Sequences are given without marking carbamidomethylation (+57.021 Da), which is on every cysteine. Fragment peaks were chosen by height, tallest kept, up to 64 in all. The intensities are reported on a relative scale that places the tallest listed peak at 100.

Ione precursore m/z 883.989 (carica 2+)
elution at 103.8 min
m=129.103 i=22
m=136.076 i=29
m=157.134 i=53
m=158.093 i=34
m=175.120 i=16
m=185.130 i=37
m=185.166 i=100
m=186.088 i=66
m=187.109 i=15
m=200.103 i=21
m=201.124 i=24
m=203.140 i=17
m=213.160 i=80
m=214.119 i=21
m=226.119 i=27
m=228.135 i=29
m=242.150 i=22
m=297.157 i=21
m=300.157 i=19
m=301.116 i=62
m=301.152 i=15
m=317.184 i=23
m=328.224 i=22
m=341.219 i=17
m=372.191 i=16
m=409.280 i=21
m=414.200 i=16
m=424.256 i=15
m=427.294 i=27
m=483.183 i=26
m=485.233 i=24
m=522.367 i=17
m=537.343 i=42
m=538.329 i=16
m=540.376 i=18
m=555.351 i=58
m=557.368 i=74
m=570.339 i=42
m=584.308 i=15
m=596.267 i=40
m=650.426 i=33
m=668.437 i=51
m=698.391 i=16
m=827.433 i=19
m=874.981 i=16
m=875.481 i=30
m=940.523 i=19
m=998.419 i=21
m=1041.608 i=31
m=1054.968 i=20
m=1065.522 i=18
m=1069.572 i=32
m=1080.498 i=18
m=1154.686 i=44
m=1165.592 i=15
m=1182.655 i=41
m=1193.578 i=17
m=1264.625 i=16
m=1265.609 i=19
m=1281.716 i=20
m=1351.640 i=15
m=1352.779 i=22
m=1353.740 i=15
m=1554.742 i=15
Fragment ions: {"557.37": "y5+", "1154.69": "y10+", "596.27": "b6-NH3+", "1041.61": "y9+", "875.48": "precursor-NH3++", "483.18": "b5-NH3+", "129.10": "y1-H2O+", "200.10": "b2+", "1080.50": "b10-NH3+", "1193.58": "b11-NH3+", "874.98": "precursor-H2O++"}
Assignment: QAADNIINEQIPTLVK
Probability: 90%
Chemical formula: C77H131N21O26 | Monoisotopic mass: 1765.9574 Da | Matched intensity: 19% | Bonds covered: 4 of 15 | Protein match: Probable imidazolonepropionase (amdhd1, A7RX26) | Position in protein: 204-219 | Protein's organism: Nematostella vectensis | Observed mass: 1765.963 Da | Residues the ladder does not order: Q1-A2, A3-I6, N8-I11, P12-K16

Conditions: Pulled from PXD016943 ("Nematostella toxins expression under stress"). Sample source (organism): Nematostella vectensis. Conditions of this sample: material: whole polyps (3 females pooled); strain: North Carolina population; treatment: control (20 °C, normal conditions). Protein digestion was performed with trypsin. Instrument: Q Exactive, HCD.